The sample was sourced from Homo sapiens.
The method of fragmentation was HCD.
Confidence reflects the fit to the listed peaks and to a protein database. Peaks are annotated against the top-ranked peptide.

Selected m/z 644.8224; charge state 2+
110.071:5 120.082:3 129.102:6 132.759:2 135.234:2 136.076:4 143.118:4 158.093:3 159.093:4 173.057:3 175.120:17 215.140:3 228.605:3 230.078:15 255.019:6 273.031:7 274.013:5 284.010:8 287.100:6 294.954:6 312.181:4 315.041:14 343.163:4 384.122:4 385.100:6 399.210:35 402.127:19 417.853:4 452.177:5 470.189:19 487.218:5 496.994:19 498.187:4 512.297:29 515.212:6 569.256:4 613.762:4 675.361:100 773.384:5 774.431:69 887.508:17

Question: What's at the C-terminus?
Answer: Arginine, symbol R.

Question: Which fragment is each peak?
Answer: 175.120: y1 +R; 312.181: y2 +H; 399.210: y3 +S; 512.297: y4 +I; 675.361: y5 +Y; 774.431: y6 +V; 887.508: y7 +L; 173.057: b2 +GD; 287.100: b3 +N; 402.127: b4 +D; 515.212: b5 +L; 158.093: y1-17; 385.100: b4-17; 498.187: b5-17; 487.218: a5; 230.078: internal-DN; 343.163: internal-NDL; 110.071: H immonium; 136.076: Y immonium

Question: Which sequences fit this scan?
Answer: GDNDLVYISHR, confident

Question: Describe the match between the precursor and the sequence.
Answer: The m/z should be 644.8177 in theory, so the error is +7.4 ppm.

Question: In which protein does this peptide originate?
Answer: Leucine-rich repeat and immunoglobulin-like domain-containing nogo receptor-interacting protein 1 (LINGO1, Q96FE5), residues 175 to 185; it is shared, with other genes numbering 1.

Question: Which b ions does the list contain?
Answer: b2, b3, b4 and b5.